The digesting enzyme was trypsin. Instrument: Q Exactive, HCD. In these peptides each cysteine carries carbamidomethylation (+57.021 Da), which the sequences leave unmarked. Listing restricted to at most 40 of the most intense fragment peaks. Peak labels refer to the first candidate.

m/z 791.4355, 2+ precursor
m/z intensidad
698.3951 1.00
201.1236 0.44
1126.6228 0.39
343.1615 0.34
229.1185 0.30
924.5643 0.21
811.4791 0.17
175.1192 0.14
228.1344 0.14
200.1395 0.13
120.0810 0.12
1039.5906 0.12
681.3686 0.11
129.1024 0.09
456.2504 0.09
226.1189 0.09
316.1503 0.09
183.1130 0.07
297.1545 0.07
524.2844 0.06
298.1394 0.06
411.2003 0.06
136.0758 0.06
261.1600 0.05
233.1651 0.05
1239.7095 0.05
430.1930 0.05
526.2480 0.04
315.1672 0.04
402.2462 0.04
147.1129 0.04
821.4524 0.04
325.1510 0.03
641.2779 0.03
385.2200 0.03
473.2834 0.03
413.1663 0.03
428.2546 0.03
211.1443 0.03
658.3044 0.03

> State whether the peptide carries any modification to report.
No modifications to list.

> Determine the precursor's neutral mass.
Mass (neutral) 1580.856 Da, computed as (m/z − 1.00728) × 2.

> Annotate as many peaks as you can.
175.1192 [y1], 402.2462 [y3], 473.2834 [y4], 698.3951 [y6], 811.4791 [y7], 924.5643 [y8], 1039.5906 [y9], 1126.6228 [y10], 1239.7095 [y11], 229.1185 [b2], 343.1615 [b3], 456.2504 [b4], 658.3044 [b6], 385.2200 [y3-NH3], 681.3686 [y6-NH3], 325.1510 [b3-H2O], 526.2480 [b5-NH3], 641.2779 [b6-NH3], 201.1236 [a2], 315.1672 [a3], 200.1395 [internal-LN-CO], 211.1443 [internal-IP], 226.1189 [internal-PQ], 228.1344 [internal-LN], 297.1545 [internal-PQA], 298.1394 [internal-ISD-H2O], 316.1503 [internal-ISD], 411.2003 [internal-PQAN], 430.1930 [internal-NISD], 524.2844 [internal-PQANI]

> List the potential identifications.
DLNISDLIPQANIR (99%)

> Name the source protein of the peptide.
Uncharacterized protein (TDE_0314, Q73QX9), residues 161 to 174.

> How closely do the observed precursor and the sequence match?
The computed m/z is 791.4334; the error is therefore +2.7 ppm.